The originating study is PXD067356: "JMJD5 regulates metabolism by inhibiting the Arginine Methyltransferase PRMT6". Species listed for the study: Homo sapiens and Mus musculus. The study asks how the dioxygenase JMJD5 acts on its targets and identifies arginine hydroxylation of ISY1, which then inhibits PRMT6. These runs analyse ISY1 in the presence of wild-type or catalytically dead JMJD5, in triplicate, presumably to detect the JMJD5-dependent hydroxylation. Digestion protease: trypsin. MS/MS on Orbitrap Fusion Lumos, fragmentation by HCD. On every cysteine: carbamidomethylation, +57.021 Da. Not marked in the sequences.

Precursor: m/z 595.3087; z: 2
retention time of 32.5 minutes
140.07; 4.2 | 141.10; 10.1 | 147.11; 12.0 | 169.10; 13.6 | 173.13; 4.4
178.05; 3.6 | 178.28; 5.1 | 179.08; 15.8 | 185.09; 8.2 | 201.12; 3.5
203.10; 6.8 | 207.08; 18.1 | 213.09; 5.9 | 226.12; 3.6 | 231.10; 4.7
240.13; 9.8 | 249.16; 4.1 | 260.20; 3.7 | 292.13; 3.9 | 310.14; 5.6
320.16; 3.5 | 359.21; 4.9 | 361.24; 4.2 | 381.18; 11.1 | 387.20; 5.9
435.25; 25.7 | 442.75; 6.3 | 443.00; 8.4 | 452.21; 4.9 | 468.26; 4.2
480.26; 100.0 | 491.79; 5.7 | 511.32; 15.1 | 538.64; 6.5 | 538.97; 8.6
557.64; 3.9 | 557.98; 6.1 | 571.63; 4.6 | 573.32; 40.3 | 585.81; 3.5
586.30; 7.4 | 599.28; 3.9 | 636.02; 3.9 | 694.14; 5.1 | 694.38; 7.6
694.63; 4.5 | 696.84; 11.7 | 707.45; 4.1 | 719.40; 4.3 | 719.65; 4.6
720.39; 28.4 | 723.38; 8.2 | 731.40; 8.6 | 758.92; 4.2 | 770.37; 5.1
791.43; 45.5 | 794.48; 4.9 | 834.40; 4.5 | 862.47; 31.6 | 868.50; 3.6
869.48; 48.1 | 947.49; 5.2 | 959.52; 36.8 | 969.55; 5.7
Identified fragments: y9^2 480.26, y7 791.43, y5 573.32, y9 959.52, y8 862.47, y6 720.39, int. PA 169.10, y1 147.11, b4-H2O 381.18, int. PA-CO 141.10, int. PAA 240.13, parent-H2O^2 586.30, a2 203.10, int. PAAF 387.20, b2-H2O 213.09, b3-H2O 310.14, b5-H2O 452.21, b2 231.10, y3 361.24, b6-H2O 599.28, y2 260.20
Top hit: ETPAAFPDTIK, probability 0.99
Mods: none | Chemical formula: C54H84N12O18 | Calculated mass: 1188.6027 Da | Mass error: +0.2 ppm | Species: Homo sapiens | Measured neutral mass: 1188.603 Da